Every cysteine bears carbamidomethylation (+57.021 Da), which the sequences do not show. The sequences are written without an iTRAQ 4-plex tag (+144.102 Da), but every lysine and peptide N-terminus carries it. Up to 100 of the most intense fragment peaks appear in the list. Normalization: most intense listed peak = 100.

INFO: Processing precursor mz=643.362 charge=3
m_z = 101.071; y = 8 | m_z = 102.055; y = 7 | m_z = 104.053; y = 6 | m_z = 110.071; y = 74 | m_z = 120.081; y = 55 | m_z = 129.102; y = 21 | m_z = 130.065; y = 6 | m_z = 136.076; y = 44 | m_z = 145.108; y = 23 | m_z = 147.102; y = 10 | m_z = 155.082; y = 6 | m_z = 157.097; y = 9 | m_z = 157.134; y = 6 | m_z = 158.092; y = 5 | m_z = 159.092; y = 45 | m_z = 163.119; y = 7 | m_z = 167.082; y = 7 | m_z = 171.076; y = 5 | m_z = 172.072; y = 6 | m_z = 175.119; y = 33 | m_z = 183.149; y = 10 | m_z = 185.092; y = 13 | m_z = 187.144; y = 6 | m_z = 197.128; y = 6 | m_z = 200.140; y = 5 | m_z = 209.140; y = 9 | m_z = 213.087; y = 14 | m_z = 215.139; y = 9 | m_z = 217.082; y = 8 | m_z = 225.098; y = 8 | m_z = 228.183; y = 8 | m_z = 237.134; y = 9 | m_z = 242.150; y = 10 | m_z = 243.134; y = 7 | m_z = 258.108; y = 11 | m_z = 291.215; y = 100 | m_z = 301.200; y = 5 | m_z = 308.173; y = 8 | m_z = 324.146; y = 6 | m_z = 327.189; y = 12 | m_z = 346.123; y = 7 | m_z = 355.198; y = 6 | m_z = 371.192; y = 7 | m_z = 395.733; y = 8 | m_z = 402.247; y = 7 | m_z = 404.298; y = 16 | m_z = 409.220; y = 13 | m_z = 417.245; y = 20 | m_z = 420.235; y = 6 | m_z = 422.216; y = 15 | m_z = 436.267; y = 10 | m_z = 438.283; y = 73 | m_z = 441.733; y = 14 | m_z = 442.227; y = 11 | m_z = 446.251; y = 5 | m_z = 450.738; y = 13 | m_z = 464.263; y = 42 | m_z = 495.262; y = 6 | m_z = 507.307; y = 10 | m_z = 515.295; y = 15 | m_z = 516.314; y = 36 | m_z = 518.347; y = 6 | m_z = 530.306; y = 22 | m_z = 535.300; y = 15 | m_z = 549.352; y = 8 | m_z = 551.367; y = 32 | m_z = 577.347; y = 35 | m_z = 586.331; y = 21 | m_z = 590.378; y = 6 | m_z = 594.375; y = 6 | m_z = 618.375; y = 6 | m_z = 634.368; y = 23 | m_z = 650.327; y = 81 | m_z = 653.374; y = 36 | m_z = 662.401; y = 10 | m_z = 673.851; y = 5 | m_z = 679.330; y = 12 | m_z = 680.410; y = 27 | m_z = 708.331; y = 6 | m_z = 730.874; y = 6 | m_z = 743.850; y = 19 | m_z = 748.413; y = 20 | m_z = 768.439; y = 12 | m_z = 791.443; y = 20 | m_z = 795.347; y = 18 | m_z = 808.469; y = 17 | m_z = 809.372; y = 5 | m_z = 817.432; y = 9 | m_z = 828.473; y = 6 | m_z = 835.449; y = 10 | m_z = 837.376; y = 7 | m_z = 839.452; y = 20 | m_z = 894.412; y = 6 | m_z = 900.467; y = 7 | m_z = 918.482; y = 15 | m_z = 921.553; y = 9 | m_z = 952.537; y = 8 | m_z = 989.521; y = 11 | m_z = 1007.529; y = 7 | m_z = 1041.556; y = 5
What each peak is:
y1: 291.215
y2: 438.283
imm. F: 120.081
b3: 464.263
b4: 577.347
y3: 551.367
y4: 680.410
whole tag: 145.108
b5: 634.368
y5-NH3: 791.443
b6: 748.413
y5: 808.469
b8-H2O: 918.482
AIQE internal: 442.227
b9-H2O: 989.521
a3: 436.267
b7: 835.449
y4-H2O: 662.401
y6: 921.553
b7-H2O: 817.432
a4: 549.352
imm. Q: 101.071
y5-H2O++: 395.733
b9: 1007.529
imm. E: 102.055
IQE internal: 371.192
b3-H2O: 446.251
Leading candidate: ATFIGNSTAIQELFK
Match probability: 0.99
Modifications: only the fixed ones
Elemental formula: C83[13C]6H142N20[15N]2O25
Explained intensity: 38%
Bonds covered: 11 of 14
Measured neutral mass: 1927.064 Da
Cleavage: one end was not made by the enzyme

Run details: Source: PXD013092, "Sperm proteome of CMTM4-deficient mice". Sample from Mus musculus. The peptides come from proteins digested with trypsin. Acquisition was done on Q Exactive.